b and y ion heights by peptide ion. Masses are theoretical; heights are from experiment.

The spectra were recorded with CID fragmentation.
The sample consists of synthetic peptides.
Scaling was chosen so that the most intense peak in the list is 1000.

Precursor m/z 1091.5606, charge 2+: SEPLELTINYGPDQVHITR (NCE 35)
1022.538/1000 [y9] 1299.644/817 [y11] 1185.601/430 [y10] 1513.776/402 [y13] 965.516/334 [y8] 1412.728/282 [y12]
753.437/267 [y6] 526.310/201 [y4] 1160.583/183 [b10] 1626.860/96 [y14] 1906.954/95 [b17] 625.378/88 [y5]
997.520/81 [b9] 1793.870/81 [b16] 389.251/71 [y3] 669.345/67 [b6] 878.455/63 [y15++] 757.392/62 [y13++]
883.477/59 [b8] 770.393/59 [b7] 1656.812/55 [b15] 556.261/49 [b5] 934.997/40 [y16++] 1429.685/39 [b13]
1557.743/36 [b14] 650.326/22 [y11++] 1868.986/14 [y16] 1004.505/12 [b18++] 1314.658/9 [b12] 897.439/7 [b16++]
953.981/4 [b17++] 314.135/4 [b3] 593.304/4 [y10++]

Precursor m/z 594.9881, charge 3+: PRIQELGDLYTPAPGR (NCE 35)
643.841/1000 [b11++] 497.283/771 [y5] 511.785/381 [b9++] 644.830/197 [y12++] 761.394/179 [y7] 249.145/123 [y5++]
299.669/102 [y6++] 329.193/91 [y3] 455.243/76 [b8++] 727.886/71 [b13++] 580.309/71 [y11++] 1022.563/67 [b9]
909.479/59 [b8] 400.230/51 [y4] 1185.626/42 [b10] 495.256/41 [y9++] 495.304/41 [b4] 1286.674/31 [b11]
381.201/25 [y7++] 624.346/25 [b5] 874.478/17 [y8] 523.767/16 [y10++] 737.430/15 [b6] 437.743/13 [y8++]
794.452/13 [b7] 369.219/12 [b6++] 776.412/11 [b14++] 175.119/10 [y1] 254.161/10 [b2] 1046.526/9 [y10]
367.245/8 [b3] 1288.653/7 [y12] 765.402/7 [y14++] 804.923/3 [b15++] 989.505/3 [y9] 232.140/2 [y2]
598.331/2 [y6] 708.859/2 [y13++] 248.156/1 [b4++] 184.126/1 [b3++]

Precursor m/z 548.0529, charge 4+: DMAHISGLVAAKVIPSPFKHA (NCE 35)
703.895/1000 [b14++] 624.700/925 [y18+++] 512.308/897 [y15+++] 633.372/897 [y12++] 599.330/844 [y5] 455.606/794 [y13+++]
647.353/727 [b13++] 648.379/713 [y19+++] 700.719/702 [b20+++] 825.392/697 [b8] 712.308/686 [b7] 682.906/647 [y13++]
541.319/517 [y16+++] 533.771/504 [b11++] 300.169/477 [y5++] 783.415/402 [y7] 686.362/397 [y6] 530.961/384 [b16+++]
498.253/372 [b10++] 498.287/372 [y9++] 502.277/349 [y4] 597.819/317 [b12++] 597.853/317 [y11++] 392.211/293 [y7++]
924.461/293 [b9] 655.033/290 [b19+++] 655.287/290 [b6] 469.599/228 [b14+++] 462.734/226 [b9++] 795.937/211 [b16++]
568.255/208 [b5] 413.200/202 [b8++] 227.114/188 [y2] 448.753/187 [y8++] 612.334/187 [b18+++] 995.498/175 [b10]
995.567/175 [y9] 739.448/173 [y14++] 229.459/164 [y6+++] 247.075/157 [b2] 811.475/157 [y16++] 422.584/152 [y12+++]
767.959/139 [y15++] 562.335/137 [y10++] 868.017/132 [y17++] 493.301/129 [y14+++] 896.499/118 [y8] 355.209/109 [y3]
1066.535/104 [b11] 343.685/102 [y6++] 356.658/79 [b7++] 318.112/74 [b3] 228.089/72 [b4++] 563.312/66 [b17+++]
332.527/59 [y9+++] 200.448/59 [y5+++] 375.226/56 [y10+++] 284.631/51 [b5++] 752.421/50 [b15++] 328.147/49 [b6++]
431.904/47 [b13+++] 936.546/34 [y18++] 844.464/17 [b17++] 1293.698/12 [b13] 1050.575/10 [b20++] 972.065/10 [y19++]
1406.782/3 [b14] 178.108/3 [y3++] 1037.585/2 [y20++]

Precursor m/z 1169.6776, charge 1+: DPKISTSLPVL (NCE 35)
1054.651/1000 [y10] 842.462/334 [b8] 1038.583/71 [b10] 957.598/47 [y9] 729.378/45 [b7] 642.346/14 [b6]
454.266/9 [b4] 939.515/9 [b9] 541.298/8 [b5] 716.419/7 [y7] 829.503/5 [y8] 629.387/2 [y6]
328.223/1 [y3] 441.307/1 [y4] 341.182/1 [b3] 528.339/1 [y5]

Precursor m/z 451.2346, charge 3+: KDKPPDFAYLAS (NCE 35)
623.827/1000 [b11++] 588.308/360 [b10++] 341.182/87 [b6++] 531.766/66 [b9++] 414.716/42 [b7++] 177.087/21 [y2]
372.224/21 [b3] 566.330/17 [b5] 612.301/16 [y11++] 524.271/8 [y5] 244.129/7 [b2] 554.787/6 [y10++]
681.357/5 [b6] 828.425/4 [b7] 235.142/4 [b4++] 469.277/3 [b4] 290.171/3 [y3] 899.462/3 [b8]
1062.526/2 [b9] 786.367/1 [y7] 671.340/1 [y6] 186.616/1 [b3++] 453.234/1 [y4] 450.235/1 [b8++]
883.420/1 [y8] 980.472/1 [y9]